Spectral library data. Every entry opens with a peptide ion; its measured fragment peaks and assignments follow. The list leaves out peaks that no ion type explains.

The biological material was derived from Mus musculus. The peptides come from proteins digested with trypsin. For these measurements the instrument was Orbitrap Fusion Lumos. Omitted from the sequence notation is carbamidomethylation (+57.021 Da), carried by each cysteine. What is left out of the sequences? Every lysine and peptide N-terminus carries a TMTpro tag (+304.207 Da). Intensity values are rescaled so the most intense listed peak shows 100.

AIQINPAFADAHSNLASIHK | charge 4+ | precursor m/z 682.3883
617.3969(100) b3
489.3381(65) b2
376.2534(47) b1
110.0717(40) imm. H
588.3811(39) y2
451.3227(38) y1
844.5252(35) b5
101.0714(23) imm. Q
730.4825(22) b4
305.2160(14) tag ion
788.5001(14) y4
859.5320(14) y5
120.0815(12) imm. F
294.6942(12) y2²⁺
141.1028(12) int(PA-CO)
169.0976(11) int(PA)
228.1357(9) int(IN)
701.4653(8) y3
1173.7050(7) y8
702.4840(7) a4
461.3441(6) a2
212.1047(6) int(NP)
656.3828(5) y9²⁺ iso1
655.8857(5) y9²⁺
348.2600(5) a1
316.1680(5) int(PAF)
587.3577(5) y8²⁺
972.6213(4) y6
691.3993(4) y10²⁺
816.5278(4) a5
502.2327(4) int(PAFAD)
857.9669(4) y13²⁺
334.1413(4) int(FAD)
784.4324(3) y12²⁺
209.1045(3) int(AH)
395.1719(3) int(ADAH)
242.1524(3) int(IQ)
How sure: 0.99